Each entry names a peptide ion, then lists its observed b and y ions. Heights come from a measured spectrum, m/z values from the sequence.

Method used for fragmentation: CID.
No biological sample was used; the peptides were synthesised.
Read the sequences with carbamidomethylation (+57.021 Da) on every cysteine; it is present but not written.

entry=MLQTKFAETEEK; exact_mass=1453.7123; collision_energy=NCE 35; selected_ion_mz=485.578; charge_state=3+
mz           int          Annotation
138.581      1            y2 2+
147.113      6            y1
203.103      3            y3 2+
245.132      231          b2
253.626      5            y4 2+
276.155      69           y2
318.148      4            y5 2+
353.666      19           y6 2+
373.190      54           b3
375.204      32           b6 2+
405.198      11           y3
410.723      28           b7 2+
427.201      50           y7 2+
474.238      41           b4
475.244      15           b8 2+
491.248      12           y8 2+
506.246      80           y4
525.768      8            b9 2+
541.772      265          y9 2+
590.289      43           b10 2+
602.333      28           b5
635.288      82           y5
654.811      15           b11 2+
662.343      999          y11 2+
706.325      72           y6
749.401      16           b6
820.439      16           b7
853.394      48           y7
949.481      6            b8
981.489      7            y8
1050.529     2            b9
1082.536     3            y9
1179.571     1            b10
$$$$

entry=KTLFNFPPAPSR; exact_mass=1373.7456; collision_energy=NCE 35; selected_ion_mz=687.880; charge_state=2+
mz           int          Annotation
230.150      22           b2
262.151      24           y2
312.677      29           y6 2+
343.234      27           b3
359.204      164          y3
376.211      17           b6 2+
386.211      15           y7 2+
430.241      28           y4
443.233      20           y8 2+
473.263      17           b8 2+
490.302      52           b4
516.767      13           y9 2+
527.294      137          y5
557.308      63           b10 2+
573.309      42           y10 2+
604.345      64           b5
624.346      999          y6
751.414      192          b6
771.415      217          y7
848.466      50           b7
885.458      191          y8
945.519      11           b8
1016.556     158          b9
1032.526     140          y9
1113.609     11           b10
1145.610     140          y10
1200.641     29           b11
1246.658     126          y11
$$$$

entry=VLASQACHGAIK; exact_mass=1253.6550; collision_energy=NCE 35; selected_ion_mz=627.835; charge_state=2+
mz           int          Annotation
213.160      117          b2
260.197      63           y2
284.197      73           b3
331.234      33           y3
343.176      11           y6 2+
371.229      29           b4
388.255      183          y4
434.211      64           b8 2+
442.724      27           y8 2+
462.721      9            b9 2+
486.240      368          y9 2+
498.240      32           b10 2+
499.287      64           b5
521.759      999          y10 2+
525.314      159          y5
570.325      56           b6
578.301      294          y11 2+
685.345      273          y6
730.355      19           b7
756.382      455          y7
867.414      162          b8
884.441      159          y8
924.436      69           b9
971.473      317          y9
995.473      177          b10
1042.510     421          y10
1108.557     311          b11
1155.594     5            y11
$$$$